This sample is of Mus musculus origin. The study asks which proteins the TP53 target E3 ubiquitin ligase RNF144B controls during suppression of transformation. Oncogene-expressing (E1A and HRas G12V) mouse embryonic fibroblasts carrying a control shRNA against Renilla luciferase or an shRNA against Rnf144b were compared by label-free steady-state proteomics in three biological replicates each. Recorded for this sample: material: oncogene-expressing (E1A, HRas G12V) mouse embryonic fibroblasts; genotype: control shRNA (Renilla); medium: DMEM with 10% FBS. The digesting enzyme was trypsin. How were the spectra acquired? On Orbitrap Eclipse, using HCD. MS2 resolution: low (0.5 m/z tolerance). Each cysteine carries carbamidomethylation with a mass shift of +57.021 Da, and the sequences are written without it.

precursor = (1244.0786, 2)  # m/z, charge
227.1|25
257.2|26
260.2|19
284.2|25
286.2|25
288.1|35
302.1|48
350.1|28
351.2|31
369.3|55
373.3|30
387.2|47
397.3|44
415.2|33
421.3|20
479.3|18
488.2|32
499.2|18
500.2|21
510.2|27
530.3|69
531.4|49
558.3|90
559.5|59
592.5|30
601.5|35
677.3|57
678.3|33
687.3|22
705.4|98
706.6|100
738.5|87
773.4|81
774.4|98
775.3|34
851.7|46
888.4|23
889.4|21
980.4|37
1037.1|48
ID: EDGILCCQGECQWLHLDLIK
How sure: probable, 90%
Modified residues: only the fixed ones
Formula: C106H167N29O34S3
Precursor error: +1.4 ppm
Matched intensity: 31%
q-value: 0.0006
Species: Mus musculus
Residues whose order the peaks leave open: E1-G3, L5-W13, L16-D17, I19-K20
Peaks accounted for: b2-H2O (227.1) | y2 (260.2) | b3-H2O (284.2) | b3 (302.1) | y3 (373.3) | a4 (387.2) | b4-H2O (397.3) | b4 (415.2) | a5 (500.2) | b5-H2O (510.2) | y5 (601.5) | y6 (738.5) | y7 (851.7) | y16^2+ (1037.1)